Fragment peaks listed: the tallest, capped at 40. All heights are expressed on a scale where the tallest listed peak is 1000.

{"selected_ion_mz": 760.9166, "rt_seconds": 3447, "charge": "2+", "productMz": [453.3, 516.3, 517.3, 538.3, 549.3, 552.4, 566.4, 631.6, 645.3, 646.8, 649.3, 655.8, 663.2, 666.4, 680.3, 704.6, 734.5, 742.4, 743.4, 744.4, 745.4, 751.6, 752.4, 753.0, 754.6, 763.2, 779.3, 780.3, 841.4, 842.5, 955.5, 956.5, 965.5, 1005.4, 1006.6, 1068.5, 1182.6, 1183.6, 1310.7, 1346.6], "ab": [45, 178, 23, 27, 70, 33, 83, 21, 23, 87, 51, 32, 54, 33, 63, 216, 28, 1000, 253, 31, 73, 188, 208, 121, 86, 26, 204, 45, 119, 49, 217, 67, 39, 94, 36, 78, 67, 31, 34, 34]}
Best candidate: LPQNLNVPEPLMR
Assignment confidence: firm, 99%
Modifications: none; Theoretical neutral mass: 1519.8181 Da; Error: +0.4 ppm; Cleavages seen: 10 of 12; Protein: Alpha-galactosidase (SAMN02745229_02998, A0A1M6APS8); Protein positions: 52-64; Taxon: Butyrivibrio fibrisolvens; Measured neutral mass: 1519.819 Da
Explained peaks: b4+ at 453.3, y4+ at 516.3, y4+ iso1 at 517.3, a5+ at 538.3, b5-NH3+ at 549.3, b5+ at 566.4, y5+ at 645.3, y11-H2O++ at 646.8, y11++ at 655.8, b6+ at 680.3, y12++ at 704.6, y6+ at 742.4, y6+ iso1 at 743.4, precursor-H2O++ at 751.6, b7+ at 779.3, b7+ iso1 at 780.3, y7+ at 841.4, y7+ iso1 at 842.5, y8+ at 955.5, y8+ iso1 at 956.5, b9+ at 1005.4, b9+ iso1 at 1006.6, y9+ at 1068.5, y10+ at 1182.6, y10+ iso1 at 1183.6, y11+ at 1310.7, b12+ at 1346.6

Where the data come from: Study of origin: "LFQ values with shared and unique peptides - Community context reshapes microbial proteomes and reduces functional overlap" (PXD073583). Recorded for this sample: medium: YCFA medium. Peptides were produced with trypsin as the protease. Fragmentation technique: CID. Low-resolution MS/MS; allow 0.5 m/z on fragment masses.